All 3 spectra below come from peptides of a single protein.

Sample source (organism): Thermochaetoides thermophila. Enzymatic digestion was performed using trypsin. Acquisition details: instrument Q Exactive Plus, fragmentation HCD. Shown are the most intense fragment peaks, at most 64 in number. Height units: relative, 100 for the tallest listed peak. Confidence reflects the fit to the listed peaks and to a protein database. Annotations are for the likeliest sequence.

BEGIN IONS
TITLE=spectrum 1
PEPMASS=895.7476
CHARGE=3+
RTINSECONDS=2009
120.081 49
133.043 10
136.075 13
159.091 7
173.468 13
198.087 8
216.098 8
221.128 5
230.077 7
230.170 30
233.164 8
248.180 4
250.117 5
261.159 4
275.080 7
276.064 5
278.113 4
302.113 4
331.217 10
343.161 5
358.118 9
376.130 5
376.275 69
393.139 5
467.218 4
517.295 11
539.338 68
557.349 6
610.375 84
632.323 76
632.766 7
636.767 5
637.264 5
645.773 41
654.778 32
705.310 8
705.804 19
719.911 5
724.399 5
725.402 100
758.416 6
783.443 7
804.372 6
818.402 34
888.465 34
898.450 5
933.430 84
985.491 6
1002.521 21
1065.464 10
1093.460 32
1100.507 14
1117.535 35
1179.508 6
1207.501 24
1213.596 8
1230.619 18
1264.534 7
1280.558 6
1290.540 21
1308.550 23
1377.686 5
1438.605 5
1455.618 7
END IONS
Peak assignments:
* 376.275 = y1+ +K(+229.16)
* 539.338 = y2+ +Y
* 610.375 = y3+ +A
* 725.402 = y4+ +D
* 888.465 = y5+ +Y
* 1117.535 = y7+ +DN
* 1230.619 = y8+ +L
* 1377.686 = y9+ +F
* 331.217 = b1+ +(+229.16)-T
* 517.295 = b2+ +W
* 632.323 = b3+ +D
* 818.402 = b4+ +W
* 933.430 = b5+ +D
* 1093.460 = b6+ +C(+57.02)
* 1207.501 = b7+ +N
* 1308.550 = b8+ +T
* 1455.618 = b9+ +F
* 1100.507 = y7-NH3+
* 1213.596 = y8-NH3+
* 1290.540 = b8-H2O+
* 1065.464 = a6+
* 1179.508 = a7+
* 1280.558 = a8+
* 198.087 = int NT-H2O
* 216.098 = int NT
* 230.077 = int DN
* 233.164 = int FL-CO
* 250.117 = int NY-CO
* 261.159 = int FL
* 275.080 = int C(+57.02)N
* 276.064 = int DC(+57.02)
* 278.113 = int NY
* 302.113 = int WD
* 343.161 = int LDN
* 358.118 = int C(+57.02)NT-H2O
* 376.130 = int C(+57.02)NT
* 393.139 = int DNY
* 120.081 = imm. F
* 133.043 = imm. C(cam)
* 136.075 = imm. Y
* 159.091 = imm. W
* 230.170 = intact tag
Best hit: (+229.16)-TWDWDC(+57.02)NTFLDNYDAYK(+229.16) (confident, 99%)

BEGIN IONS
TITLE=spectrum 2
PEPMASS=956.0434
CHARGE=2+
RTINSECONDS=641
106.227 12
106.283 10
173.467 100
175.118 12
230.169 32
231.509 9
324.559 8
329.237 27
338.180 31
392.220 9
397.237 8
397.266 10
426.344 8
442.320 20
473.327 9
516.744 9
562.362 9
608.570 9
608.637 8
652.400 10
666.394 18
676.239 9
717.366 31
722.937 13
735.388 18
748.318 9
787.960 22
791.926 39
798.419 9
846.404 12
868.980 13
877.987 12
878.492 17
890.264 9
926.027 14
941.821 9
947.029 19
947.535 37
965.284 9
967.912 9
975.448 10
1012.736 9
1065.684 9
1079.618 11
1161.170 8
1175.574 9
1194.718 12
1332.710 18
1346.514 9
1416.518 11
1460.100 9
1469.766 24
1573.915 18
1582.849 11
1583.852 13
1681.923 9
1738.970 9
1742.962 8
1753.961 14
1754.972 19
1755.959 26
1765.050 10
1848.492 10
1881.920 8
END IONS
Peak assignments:
* 175.118 = y1+ +R
* 338.180 = y2+ +Y
* 717.366 = y5+ +HIE
* 846.404 = y6+ +E
* 975.448 = y7+ +E
* 1332.710 = y8+ +K(+229.16)
* 1469.766 = y9+ +H
* 735.388 = y9++
* 1582.849 = y10+ +I
* 791.926 = y10++
* 329.237 = b1+ +(+229.16)-V
* 442.320 = b2+ +I
* 1065.684 = b5+ +HK(+229.16)E
* 1194.718 = b6+ +E
* 666.394 = b7++ +H
* 722.937 = b8++ +I
* 1573.915 = b9+ +E
* 868.980 = b10++ +Y
* 947.029 = precursor-H2O++
* 947.535 = precursor-NH3++
* 230.169 = intact tag
* 1583.852 = y10+ M+1
Best hit: (+229.16)-VIHK(+229.16)EEHIEYR (confident, 99%)

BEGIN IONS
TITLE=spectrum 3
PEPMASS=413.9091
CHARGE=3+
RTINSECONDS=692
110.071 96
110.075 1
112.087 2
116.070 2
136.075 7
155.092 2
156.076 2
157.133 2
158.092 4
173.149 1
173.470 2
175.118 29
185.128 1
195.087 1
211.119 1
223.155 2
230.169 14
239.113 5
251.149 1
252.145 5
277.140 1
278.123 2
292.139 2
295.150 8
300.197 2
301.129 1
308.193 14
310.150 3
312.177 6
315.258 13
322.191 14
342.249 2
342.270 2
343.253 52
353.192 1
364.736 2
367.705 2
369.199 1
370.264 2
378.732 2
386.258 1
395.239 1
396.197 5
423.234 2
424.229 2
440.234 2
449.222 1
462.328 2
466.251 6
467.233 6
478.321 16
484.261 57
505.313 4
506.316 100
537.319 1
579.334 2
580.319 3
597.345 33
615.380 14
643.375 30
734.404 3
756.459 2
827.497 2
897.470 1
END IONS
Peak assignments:
* 175.118 = y1+ +R
* 312.177 = y2+ +H
* 484.261 = y4+ +AT
* 597.345 = y5+ +L
* 734.404 = y6+ +H
* 367.705 = y6++
* 897.470 = y7+ +Y
* 343.253 = b1+ +(+229.16)-L
* 506.316 = b2+ +Y
* 643.375 = b3+ +H
* 322.191 = b3++
* 756.459 = b4+ +L
* 378.732 = b4++
* 827.497 = b5+ +A
* 158.092 = y1-NH3+
* 295.150 = y2-NH3+
* 396.197 = y3-NH3+
* 466.251 = y4-H2O+
* 467.233 = y4-NH3+
* 579.334 = y5-H2O+
* 580.319 = y5-NH3+
* 440.234 = y7-H2O++
* 315.258 = a1+
* 478.321 = a2+
* 615.380 = a3+
* 157.133 = int LA-CO
* 185.128 = int LA
* 211.119 = int TH-CO
* 223.155 = int HL-CO
* 239.113 = int TH
* 251.149 = int HL
* 292.139 = int ATH-H2O
* 301.129 = int YH
* 310.150 = int ATH
* 423.234 = int HLAT
* 110.071 = imm. H
* 112.087 = imm. R-NH3
* 136.075 = imm. Y
* 230.169 = intact tag
Best hit: (+229.16)-LYHLATHR (confident, 99%)

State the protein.
Dolichyl-phosphate-mannose--protein mannosyltransferase (CTHT_0011540, G0S0X1, Chaetomium thermophilum).

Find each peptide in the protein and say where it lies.
LYHLATHR (425-432), TWDWDCNTFLDNYDAYK (755-771), VIHKEEHIEYR (831-841).

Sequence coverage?
They cover 4% of the protein, 36 of its 959 residues.